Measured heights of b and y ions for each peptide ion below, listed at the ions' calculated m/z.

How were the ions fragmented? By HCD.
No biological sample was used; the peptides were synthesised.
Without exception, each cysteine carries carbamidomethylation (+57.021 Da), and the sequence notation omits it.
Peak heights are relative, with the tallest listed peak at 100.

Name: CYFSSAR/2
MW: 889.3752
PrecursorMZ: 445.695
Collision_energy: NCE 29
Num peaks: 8
175.1190 10 y1+
246.1561 2 y2+
324.1013 10 b2+
333.1881 8 y3+
420.2201 40 y4+
471.1697 3 b3+
567.2885 100 y5+
730.3519 18 y6+

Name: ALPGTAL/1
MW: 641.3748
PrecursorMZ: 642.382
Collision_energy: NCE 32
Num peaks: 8
132.1019 2 y1+
185.1284 2 b2+
203.1390 3 y2+
304.1867 4 y3+
361.2082 2 y4+
440.2504 29 b5+
458.2609 100 y5+
511.2875 2 b6+

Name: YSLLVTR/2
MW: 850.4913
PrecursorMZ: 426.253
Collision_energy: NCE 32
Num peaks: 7
175.1190 35 y1+
251.1026 17 b2+
276.1666 15 y2+
375.2350 55 y3+
488.3191 76 y4+
601.4032 83 y5+
688.4352 100 y6+

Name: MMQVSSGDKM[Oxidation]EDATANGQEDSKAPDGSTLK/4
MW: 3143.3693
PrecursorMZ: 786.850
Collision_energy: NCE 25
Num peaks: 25
263.0883 22 b2+
391.1468 46 b3+
490.2152 16 b4+
502.2746 5 y10++
505.2980 5 y5+
573.6112 3 y17+++
577.2473 3 b5+
620.7540 3 b11++
678.2675 8 b12++
713.7860 5 b13++
773.8708 22 y15++
788.4149 5 y8+
809.3893 27 y16++
827.7064 19 y24+++
856.7170 24 y25+++
859.9132 32 y17++
885.7277 100 y26+++
895.4318 22 y18++
918.7505 59 y27+++
952.9453 11 y19++
961.4367 62 y28+++
964.4227 3 b9+
1005.1169 16 y29+++
1017.4666 5 y20++
1090.9843 3 y21++

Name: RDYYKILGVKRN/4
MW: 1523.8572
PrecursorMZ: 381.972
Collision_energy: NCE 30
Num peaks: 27
133.0608 1 y1+
209.1321 5 y3++
258.6663 4 y4++
272.1353 100 b2+
287.1770 13 y5++
289.1619 17 y2+
309.8748 1 y8+++
343.7190 36 y6++
363.6821 2 b5++
400.2610 23 y7++
412.9082 4 b10+++
417.2568 49 y3+
418.5837 10 y10+++
420.2242 18 b6++
435.1987 72 b3+
464.3085 37 y8++
464.9419 2 b11+++
476.7662 4 b7++
505.2769 6 b8++
516.3253 8 y4+
545.8402 8 y9++
573.3467 48 y5+
598.2620 39 b4+
686.4308 33 y6+
726.3569 20 b5+
799.5148 10 y7+
839.4410 1 b6+

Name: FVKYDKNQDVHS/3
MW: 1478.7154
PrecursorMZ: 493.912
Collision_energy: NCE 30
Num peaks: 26
106.0499 5 y1+
229.1057 12 y4++
243.1088 42 y2+
247.1441 28 b2+
342.1772 31 y3+
350.1565 3 y6++
375.2391 1 b3+
391.2158 3 b6++
414.2039 17 y7++
448.2372 5 b7++
457.2041 13 y4+
471.7174 8 y8++
512.2665 3 b8++
538.3024 5 b4+
553.2491 42 y9++
569.7800 15 b9++
585.2627 10 y5+
617.2966 100 y10++
619.3142 10 b10++
653.3293 6 b5+
666.8307 21 y11++
699.3057 12 y6+
781.4243 4 b6+
827.4006 4 y7+
942.4276 6 y8+
1105.4908 6 y9+

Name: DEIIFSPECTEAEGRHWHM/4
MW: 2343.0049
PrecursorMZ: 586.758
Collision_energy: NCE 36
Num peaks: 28
150.0583 42 y1+
245.0768 100 b2+
287.1172 40 y2+
358.1609 53 b3+
412.1927 6 y6++
471.2449 15 b4+
471.8644 1 y11+++
473.1966 10 y3+
476.7140 2 y7++
512.2325 10 y8++
547.2296 31 y13+++
576.2402 5 y14+++
576.7538 7 y9++
610.2555 3 y4+
618.3134 3 b5+
627.2776 14 y10++
705.3454 3 b6+
707.2930 23 y11++
732.3252 2 b18+++
766.3566 2 y5+
771.8143 11 y12++
820.3406 22 y13++
823.3781 6 y6+
863.8567 11 y14++
937.3909 6 y15++
952.4207 2 y7+
1023.4578 4 y8+
1152.5004 1 y9+